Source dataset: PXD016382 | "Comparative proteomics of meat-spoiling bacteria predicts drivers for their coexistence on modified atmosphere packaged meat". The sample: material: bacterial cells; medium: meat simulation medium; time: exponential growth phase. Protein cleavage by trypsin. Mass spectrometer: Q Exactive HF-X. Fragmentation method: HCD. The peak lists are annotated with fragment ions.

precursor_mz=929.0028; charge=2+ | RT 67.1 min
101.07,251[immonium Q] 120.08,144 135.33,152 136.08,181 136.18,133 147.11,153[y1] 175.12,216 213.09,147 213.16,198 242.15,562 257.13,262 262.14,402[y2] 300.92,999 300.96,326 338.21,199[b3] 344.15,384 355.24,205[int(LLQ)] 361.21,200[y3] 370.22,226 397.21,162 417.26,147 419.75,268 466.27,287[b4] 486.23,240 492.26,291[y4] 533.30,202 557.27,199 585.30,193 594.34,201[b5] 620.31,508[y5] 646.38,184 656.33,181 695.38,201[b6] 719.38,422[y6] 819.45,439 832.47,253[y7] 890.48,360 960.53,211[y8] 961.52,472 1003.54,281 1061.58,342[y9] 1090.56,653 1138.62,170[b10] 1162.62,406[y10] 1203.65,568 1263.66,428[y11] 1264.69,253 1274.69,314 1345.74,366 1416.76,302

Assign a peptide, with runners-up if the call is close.
(-17.03)-QLLQQTTTQIVQMVDK [very high, 99%]
Another precursor seems to contribute: VDEVAAAIEAAGMTIIER/2 at m/z 930.00, with y1 175.12, b3 344.15, b6 585.30, b7 656.33, y7 819.45, y12 1274.69, y13 1345.74